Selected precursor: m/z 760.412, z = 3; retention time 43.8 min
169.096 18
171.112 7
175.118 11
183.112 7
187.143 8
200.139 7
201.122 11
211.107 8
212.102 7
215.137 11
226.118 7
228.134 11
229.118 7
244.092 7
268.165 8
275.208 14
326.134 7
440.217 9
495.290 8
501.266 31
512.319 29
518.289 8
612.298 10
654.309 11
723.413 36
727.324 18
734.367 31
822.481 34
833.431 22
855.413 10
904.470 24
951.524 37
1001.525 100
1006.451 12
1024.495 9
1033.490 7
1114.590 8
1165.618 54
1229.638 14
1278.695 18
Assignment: KGVNLPNVEVDLPAVSEQDKK
Chance of being right: 99%
Formula: C99H167N27O34; Theoretical neutral mass: 2278.2169 Da; Intensity explained: 83%; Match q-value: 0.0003; Precursor neutral mass: 2278.214 Da
Annotated peaks: y9 at 1001.525, b11 at 1165.618, b9 at 951.524, b7 at 723.413, b8 at 822.481, y6 at 734.367, y9++ at 501.266, b5 at 512.319, y8 at 904.470, y7 at 833.431, b12 at 1278.695, b2-NH3 at 169.096, y11 at 1229.638, y2 at 275.208, internal-NL at 228.134, internal-PNVEVD at 654.309, internal-VE-CO at 201.122, internal-PAVSEQ at 612.298, internal-PNVE at 440.217, b3-NH3 at 268.165, b5-NH3 at 495.290, y4 at 518.289, internal-VE-H2O at 211.107, internal-AV at 171.112, internal-NL-CO at 200.139, internal-QD at 244.092, internal-PN at 212.102, internal-VE at 229.118

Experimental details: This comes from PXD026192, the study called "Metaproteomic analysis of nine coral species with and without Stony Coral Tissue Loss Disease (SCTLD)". Sample details: organism: Dichocoenia stokesii; material: coral nubbin (tissue with skeleton). For digestion, trypsin was used. Instrument of acquisition: Orbitrap Fusion Lumos.